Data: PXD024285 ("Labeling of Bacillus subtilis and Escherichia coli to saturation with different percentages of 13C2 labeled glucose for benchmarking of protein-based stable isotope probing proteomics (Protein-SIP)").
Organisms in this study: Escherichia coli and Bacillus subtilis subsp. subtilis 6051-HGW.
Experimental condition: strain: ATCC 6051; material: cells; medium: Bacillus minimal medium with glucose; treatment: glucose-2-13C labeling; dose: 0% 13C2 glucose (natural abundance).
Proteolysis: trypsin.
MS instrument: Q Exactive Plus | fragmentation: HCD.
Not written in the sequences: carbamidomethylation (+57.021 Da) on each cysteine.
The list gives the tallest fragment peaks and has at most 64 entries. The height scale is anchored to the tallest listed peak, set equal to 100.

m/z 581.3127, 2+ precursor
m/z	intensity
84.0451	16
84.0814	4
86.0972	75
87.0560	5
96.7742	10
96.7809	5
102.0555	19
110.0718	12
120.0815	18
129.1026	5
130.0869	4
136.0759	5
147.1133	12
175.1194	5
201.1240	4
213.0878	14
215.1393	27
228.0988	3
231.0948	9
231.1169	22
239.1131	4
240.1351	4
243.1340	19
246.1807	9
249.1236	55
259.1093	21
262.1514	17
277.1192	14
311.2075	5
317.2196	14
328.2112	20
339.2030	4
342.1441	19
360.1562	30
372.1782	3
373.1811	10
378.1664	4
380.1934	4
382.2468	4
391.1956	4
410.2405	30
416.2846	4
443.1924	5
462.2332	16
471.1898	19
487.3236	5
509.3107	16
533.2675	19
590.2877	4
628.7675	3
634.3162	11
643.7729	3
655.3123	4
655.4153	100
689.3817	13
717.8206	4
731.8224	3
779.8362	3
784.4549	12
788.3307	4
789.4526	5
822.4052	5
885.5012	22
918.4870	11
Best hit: EFTEPAAVAVK - 99%
PTMs: none
Error: +2.7 ppm
Explained intensity: 52%
Bonds covered: 8 of 10
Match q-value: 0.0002
Protein match: Bifunctional purine biosynthesis protein PurH (purH, P12048)
Location: 264-274
Stretches of unproven order: E1-F2, P5-A6
Assigned peaks: 84.0451: imm. E-18, 84.0814: imm. K-17, 102.0555: a1, 120.0815: imm. F, 129.1026: y1-18, 130.0869: y1-17, 147.1133: y1, 240.1351: internal-PAA, 246.1807: y2, 249.1236: a2, 259.1093: b2-18, 277.1192: b2, 317.2196: y3, 328.2112: y7(2+), 339.2030: internal-PAAV, 360.1562: b3-18, 378.1664: b3, 410.2405: internal-PAAVA, 416.2846: y4, 487.3236: y5, 509.3107: internal-PAAVAV, 655.4153: y7, 784.4549: y8, 885.5012: y9